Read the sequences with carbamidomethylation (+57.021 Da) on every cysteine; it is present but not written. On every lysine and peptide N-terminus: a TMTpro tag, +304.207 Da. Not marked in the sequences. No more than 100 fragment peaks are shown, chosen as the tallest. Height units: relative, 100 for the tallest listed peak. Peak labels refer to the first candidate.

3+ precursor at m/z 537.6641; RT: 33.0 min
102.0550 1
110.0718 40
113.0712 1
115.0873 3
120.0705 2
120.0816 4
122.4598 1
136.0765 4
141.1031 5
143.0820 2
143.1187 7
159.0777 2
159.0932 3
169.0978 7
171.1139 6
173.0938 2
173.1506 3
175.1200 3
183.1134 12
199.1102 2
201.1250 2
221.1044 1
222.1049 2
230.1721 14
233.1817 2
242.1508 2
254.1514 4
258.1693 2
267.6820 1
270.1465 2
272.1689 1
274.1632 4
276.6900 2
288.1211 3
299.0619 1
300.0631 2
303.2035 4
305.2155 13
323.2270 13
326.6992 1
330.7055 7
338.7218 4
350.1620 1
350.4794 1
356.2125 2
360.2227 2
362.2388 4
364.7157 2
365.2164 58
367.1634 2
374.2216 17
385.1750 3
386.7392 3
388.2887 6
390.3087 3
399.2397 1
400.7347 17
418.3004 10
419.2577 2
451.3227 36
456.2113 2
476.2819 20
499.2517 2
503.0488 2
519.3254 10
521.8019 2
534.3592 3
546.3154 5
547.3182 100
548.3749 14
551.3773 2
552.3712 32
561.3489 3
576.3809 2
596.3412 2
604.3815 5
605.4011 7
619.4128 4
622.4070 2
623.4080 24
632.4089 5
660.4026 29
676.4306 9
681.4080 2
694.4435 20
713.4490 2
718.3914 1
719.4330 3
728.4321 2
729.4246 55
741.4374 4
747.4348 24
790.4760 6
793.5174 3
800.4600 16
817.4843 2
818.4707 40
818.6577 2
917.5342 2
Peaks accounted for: 115.0873 -> internal-AA-CO | 143.0820 -> internal-AA | 143.1187 -> internal-AV-CO | 159.0777 -> internal-SA | 171.1139 -> internal-AV | 173.0938 -> internal-AT | 183.1134 -> internal-LS-H2O | 201.1250 -> internal-LS | 242.1508 -> internal-GAL | 267.6820 -> y2-H2O++ | 276.6900 -> y2++ | 303.2035 -> y3-H2O++ | 305.2155 -> intact tag | 338.7218 -> y4-H2O++ | 362.2388 -> b1+ | 419.2577 -> b2+ | 451.3227 -> y1+ | 476.2819 -> b3+ | 519.3254 -> a4+ | 534.3592 -> y2-H2O+ | 547.3182 -> b4+ | 552.3712 -> y2+ | 605.4011 -> y3-H2O+ | 623.4080 -> y3+ | 632.4089 -> a5+ | 660.4026 -> b5+ | 676.4306 -> y4-H2O+ | 694.4435 -> y4+ | 729.4246 -> b6-H2O+ | 747.4348 -> b6+ | 790.4760 -> a7+ | 793.5174 -> y5+ | 800.4600 -> b7-H2O+ | 818.4707 -> b7+ | 917.5342 -> b8+
Candidates, best first:
#1 GGGALSAVAATK (99%)
Theoretical neutral mass: 1609.9649 Da
Observed mass: 1609.970 Da
Residues the ladder does not order: none

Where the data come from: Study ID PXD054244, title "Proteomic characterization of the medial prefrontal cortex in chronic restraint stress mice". The material is from Mus musculus. Recorded for this sample: material: medial prefrontal cortex. Proteolytic enzyme: trypsin. The measurements were made on Orbitrap Fusion Lumos.